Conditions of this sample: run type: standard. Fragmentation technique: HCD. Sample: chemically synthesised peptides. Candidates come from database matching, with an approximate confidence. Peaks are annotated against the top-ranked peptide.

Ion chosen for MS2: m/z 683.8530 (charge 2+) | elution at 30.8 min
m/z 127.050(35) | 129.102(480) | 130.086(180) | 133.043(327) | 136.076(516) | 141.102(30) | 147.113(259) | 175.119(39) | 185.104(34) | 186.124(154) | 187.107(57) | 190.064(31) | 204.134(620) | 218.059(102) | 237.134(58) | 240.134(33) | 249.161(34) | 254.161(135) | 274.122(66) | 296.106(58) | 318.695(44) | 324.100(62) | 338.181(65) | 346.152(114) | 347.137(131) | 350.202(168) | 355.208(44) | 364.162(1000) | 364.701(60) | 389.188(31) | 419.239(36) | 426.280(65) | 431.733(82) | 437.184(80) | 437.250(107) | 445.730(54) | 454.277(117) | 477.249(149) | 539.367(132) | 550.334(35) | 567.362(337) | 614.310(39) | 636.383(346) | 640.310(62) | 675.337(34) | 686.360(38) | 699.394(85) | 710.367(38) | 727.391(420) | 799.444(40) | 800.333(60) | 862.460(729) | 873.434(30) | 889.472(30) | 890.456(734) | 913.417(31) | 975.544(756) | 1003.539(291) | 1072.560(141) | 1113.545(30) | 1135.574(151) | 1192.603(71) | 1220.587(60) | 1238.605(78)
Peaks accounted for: 129.102 (y1-H2O), 130.086 (y1-NH3), 133.043 (immonium C(cam)), 136.076 (immonium Y), 147.113 (y1), 186.124 (y2-H2O), 187.107 (y2-NH3), 190.064 (internal C(+57.02)G-CO), 204.134 (y2), 218.059 (internal C(+57.02)G), 237.134 (b2-NH3), 254.161 (b2), 274.122 (internal IC(+57.02)), 296.106 (internal C(+57.02)Y-CO), 324.100 (internal C(+57.02)Y), 338.181 (b3-NH3), 346.152 (y3-H2O), 347.137 (y3-NH3), 355.208 (b3), 364.162 (y3), 426.280 (a4), 437.184 (internal IC(+57.02)Y), 437.250 (b4-NH3), 445.730 (b7(2+)), 454.277 (b4), 477.249 (y4), 539.367 (a5), 550.334 (b5-NH3), 567.362 (b5), 640.310 (y5), 675.337 (p-NH3(2+)), 699.394 (a6), 710.367 (b6-NH3), 727.391 (b6), 862.460 (a7), 873.434 (b7-NH3), 890.456 (b7), 913.417 (y7), 975.544 (a8), 1003.539 (b8), 1113.545 (y9), 1192.603 (a10), 1220.587 (b10)
Peptide call: PRTVIC(+57.02)YIC(+57.02)GK
Estimated probability: 99%
Mass error: +1.3 ppm; Measured neutral mass: 1365.691 Da; Residues whose order the peaks leave open: P1-R2